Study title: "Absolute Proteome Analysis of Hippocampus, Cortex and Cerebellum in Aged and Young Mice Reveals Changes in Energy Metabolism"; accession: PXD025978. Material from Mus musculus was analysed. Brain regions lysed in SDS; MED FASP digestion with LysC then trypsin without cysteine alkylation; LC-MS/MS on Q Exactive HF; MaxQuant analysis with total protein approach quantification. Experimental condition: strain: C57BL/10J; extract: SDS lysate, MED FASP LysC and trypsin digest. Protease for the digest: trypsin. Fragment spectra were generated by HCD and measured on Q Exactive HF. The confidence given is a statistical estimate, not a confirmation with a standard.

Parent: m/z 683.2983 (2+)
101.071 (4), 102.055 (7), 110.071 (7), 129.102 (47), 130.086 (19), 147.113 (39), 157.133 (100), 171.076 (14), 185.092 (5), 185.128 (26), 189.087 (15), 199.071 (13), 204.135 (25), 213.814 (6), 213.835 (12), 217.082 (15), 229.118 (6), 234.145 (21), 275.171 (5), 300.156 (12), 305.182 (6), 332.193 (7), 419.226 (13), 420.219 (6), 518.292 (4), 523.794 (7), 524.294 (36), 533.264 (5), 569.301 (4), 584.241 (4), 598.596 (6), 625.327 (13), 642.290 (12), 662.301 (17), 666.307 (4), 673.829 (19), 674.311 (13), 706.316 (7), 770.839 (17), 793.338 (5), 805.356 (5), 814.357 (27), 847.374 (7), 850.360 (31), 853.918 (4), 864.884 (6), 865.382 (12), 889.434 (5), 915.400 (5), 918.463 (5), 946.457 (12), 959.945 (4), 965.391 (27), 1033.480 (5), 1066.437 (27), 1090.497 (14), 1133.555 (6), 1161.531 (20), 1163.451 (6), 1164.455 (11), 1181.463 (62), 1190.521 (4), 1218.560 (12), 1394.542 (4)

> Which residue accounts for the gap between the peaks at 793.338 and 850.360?
Gap of 57.022 observed, consistent with residue mass 57.021 for glycine (G).

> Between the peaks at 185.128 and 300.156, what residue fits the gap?
The observed gap, 115.028, agrees with the residue mass of aspartate (D), 115.027.

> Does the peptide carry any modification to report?
Yes. Present: deamidation on N5.

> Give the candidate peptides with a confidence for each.
1. AIDTN[Deamidated]GMEEQEK (prob. 0.99)

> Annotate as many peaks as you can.
157.133 (a2), 1181.463 (y10), 129.102 (y1-H2O), 147.113 (y1), 850.360 (y7), 1066.437 (y9), 965.391 (y8), 185.128 (b2), 130.086 (y1-NH3), 662.301 (y5), 217.082 (int(DT)), 189.087 (int(DT-CO)), 199.071 (int(DT-H2O)), 300.156 (b3), 102.055 (Imm-E), 1163.451 (y10-H2O), 229.118 (int(ID)), 793.338 (y6), 533.264 (y4), 101.071 (Imm-Q)

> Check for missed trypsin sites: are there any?
None.